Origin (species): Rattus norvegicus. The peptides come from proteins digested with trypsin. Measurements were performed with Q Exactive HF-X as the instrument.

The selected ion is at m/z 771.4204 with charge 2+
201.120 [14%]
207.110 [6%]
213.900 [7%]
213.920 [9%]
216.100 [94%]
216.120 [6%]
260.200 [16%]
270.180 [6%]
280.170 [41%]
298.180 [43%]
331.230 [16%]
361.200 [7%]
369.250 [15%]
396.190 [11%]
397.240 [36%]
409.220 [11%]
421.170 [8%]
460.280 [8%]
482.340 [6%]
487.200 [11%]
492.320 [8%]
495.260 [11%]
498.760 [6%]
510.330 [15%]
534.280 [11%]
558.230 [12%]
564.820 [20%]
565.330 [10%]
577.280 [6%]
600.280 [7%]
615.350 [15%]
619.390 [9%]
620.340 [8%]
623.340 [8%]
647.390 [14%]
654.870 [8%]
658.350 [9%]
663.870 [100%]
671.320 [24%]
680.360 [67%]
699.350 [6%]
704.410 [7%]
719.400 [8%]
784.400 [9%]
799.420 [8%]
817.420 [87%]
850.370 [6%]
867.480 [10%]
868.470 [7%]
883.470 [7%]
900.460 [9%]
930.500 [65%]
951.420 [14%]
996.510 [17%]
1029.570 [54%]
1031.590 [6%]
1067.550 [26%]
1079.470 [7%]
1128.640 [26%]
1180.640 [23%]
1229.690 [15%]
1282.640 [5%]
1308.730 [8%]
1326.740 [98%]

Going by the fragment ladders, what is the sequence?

The precursor's neutral mass is 1540.826 Da, given m/z 771.4204 and charge 2+.

Reading from the C-terminal end, the y series starts at water plus a proton (19.018):
y2 260.200: +241.182 = tentatively K + L/I, order unknown
y3 331.230: +71.030 = A
y4 460.280: +129.050 = E
y5 623.340: +163.060 = Y
y6 680.360: +57.020 = G
y7 817.420: +137.060 = H
y8 930.500: +113.080 = L/I
y9 1029.570: +99.070 = V
y10 1128.640: +99.070 = V
y11 1229.690: +101.050 = T
y12 1326.740: +97.050 = P
Gap between the last y ion and the whole peptide (MH+): 215.09 = tentatively N + T, or Q + S, order unknown

With a proton (1.007) as the starting point, the b ladder from the N-terminus reads:
b2 216.100: +215.093 = tentatively N + T, or Q + S, order unknown
b ion 1282.640: +1066.540 = a stretch of undetermined residues
Final b -> MH+ less water: 241.18 = tentatively K + L/I, order unknown

What the steps support is <215.093>PTVVLHGYEA<241.182>; they leave the rest open. Leu and Ile weigh the same, so both are written L.

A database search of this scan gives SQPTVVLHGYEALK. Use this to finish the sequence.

SQ accounts for the 215.093 gap (calc. 215.091).
LK accounts for the 241.182 gap (calc. 241.179).
Calculated mass 1540.825 Da; observed 1540.826 Da.

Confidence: 99%
What each peak is: 216.100: b2; 260.200: y2; 331.230: y3; 396.190: b4-H2O; 409.220: y7^2; 421.170: int. GYEA; 460.280: y4; 495.260: b5-H2O; 510.330: int. PTVVL; 564.820: y10^2; 615.350: y11^2; 623.340: y5; 647.390: int. PTVVLH; 654.870: y12-H2O^2; 663.870: y12^2; 680.360: y6; 719.400: y13-NH3^2; 799.420: y7-H2O; 817.420: y7; 930.500: y8; 1029.570: y9; 1128.640: y10; 1229.690: y11; 1282.640: b12; 1308.730: y12-H2O; 1326.740: y12